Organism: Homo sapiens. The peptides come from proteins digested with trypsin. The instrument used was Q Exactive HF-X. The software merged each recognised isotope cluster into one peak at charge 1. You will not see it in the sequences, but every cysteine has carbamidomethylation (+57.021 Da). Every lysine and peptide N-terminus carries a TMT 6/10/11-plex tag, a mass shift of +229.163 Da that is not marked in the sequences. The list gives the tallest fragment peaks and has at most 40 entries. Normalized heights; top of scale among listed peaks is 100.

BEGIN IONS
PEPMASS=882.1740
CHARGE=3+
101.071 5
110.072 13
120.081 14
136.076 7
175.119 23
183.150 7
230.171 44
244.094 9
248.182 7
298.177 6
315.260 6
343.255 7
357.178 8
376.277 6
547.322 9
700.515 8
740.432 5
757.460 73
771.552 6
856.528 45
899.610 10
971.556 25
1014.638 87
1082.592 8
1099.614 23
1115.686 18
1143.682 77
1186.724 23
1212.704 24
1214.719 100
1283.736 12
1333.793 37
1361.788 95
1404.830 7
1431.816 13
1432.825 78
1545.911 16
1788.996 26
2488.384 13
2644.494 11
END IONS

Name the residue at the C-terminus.
It is arginine (R).

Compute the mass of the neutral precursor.
Using (m/z − 1.00728) × 3, the mass is 2643.500 Da.

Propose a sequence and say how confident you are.
IKAQDEAFALQDVPLSSVVR, probability 0.99

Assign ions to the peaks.
* 101.071 = imm Q
* 120.081 = imm F
* 175.119 = y_1
* 230.171 = intact tag
* 244.094 = int QD
* 298.177 = int PLS
* 315.260 = a_1
* 343.255 = b_1
* 357.178 = int LQD
* 547.322 = y_5
* 700.515 = b_2
* 740.432 = y_7-17
* 757.460 = y_7
* 771.552 = b_3
* 856.528 = y_8
* 899.610 = b_4
* 971.556 = y_9
* 1014.638 = b_5
* 1082.592 = y_10-17
* 1099.614 = y_10
* 1115.686 = a_6
* 1143.682 = b_6
* 1186.724 = a_7
* 1212.704 = y_11
* 1214.719 = b_7
* 1283.736 = y_12
* 1333.793 = a_8
* 1361.788 = b_8
* 1404.830 = a_9
* 1432.825 = b_9
* 1545.911 = b_10
* 1788.996 = b_12

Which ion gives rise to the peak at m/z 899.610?
The signal at m/z 899.610 is annotated b_4: the first 4 residues (IKAQ), charge 1+.

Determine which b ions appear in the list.
b1, b2, b3, b4, b5, b6, b7, b8, b9, b10 and b12.